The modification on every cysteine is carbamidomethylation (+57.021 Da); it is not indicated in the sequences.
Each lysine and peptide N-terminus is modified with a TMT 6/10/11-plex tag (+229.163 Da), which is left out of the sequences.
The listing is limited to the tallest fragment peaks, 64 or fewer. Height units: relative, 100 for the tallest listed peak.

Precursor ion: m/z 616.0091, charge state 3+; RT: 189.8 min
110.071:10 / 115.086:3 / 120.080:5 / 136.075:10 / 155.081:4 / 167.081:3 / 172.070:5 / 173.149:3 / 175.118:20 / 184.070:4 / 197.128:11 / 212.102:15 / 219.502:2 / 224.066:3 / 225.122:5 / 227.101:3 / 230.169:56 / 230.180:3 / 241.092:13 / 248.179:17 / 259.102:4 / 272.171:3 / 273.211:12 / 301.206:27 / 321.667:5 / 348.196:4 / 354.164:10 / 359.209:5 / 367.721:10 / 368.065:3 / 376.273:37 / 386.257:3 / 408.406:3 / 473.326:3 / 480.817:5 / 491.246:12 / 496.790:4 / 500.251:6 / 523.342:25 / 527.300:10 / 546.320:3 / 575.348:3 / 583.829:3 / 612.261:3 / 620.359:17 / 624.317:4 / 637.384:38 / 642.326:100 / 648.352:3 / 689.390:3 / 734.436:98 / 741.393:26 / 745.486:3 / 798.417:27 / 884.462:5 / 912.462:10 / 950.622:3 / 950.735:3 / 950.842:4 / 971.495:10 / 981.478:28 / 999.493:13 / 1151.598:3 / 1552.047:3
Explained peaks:
m/z 376.273: y1+ +K
m/z 523.342: y2+ +F
m/z 637.384: y3+ +N
m/z 734.436: y4+ +P
m/z 367.721: y4++
m/z 301.206: b1+ +A
m/z 527.300: b3+ +PE
m/z 642.326: b4+ +D
m/z 741.393: b5+ +V
m/z 798.417: b6+ +G
m/z 912.462: b7+ +N
m/z 999.493: b8+ +S
m/z 620.359: y3-NH3+
m/z 359.209: y4-NH3++
m/z 624.317: b4-H2O+
m/z 981.478: b8-H2O+
m/z 273.211: a1+
m/z 884.462: a7+
m/z 971.495: a8+
m/z 172.070: internal-GN
m/z 212.102: internal-PN
m/z 227.101: internal-PE
m/z 241.092: internal-GNS-H2O
m/z 259.102: internal-GNS
m/z 612.261: internal-PEDVGN
m/z 120.080: imm F
m/z 230.169: tag ion
Sequence: APEDVGNSIPNFK, high
Mods: only the fixed ones; Matched intensity: 76%; Backbone bonds with an ion: 11 of 12; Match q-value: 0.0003; Source protein: Uncharacterized protein (CHLRE_03g200700v5, A0A2K3DZF0); Measured neutral mass: 1845.005 Da

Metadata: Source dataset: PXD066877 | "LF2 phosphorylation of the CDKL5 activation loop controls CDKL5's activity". Sample origin: Chlamydomonas reinhardtii. The sample: method: TMT 6-plex, Q Exactive Plus. The digestion used trypsin. Fragmentation was done with HCD.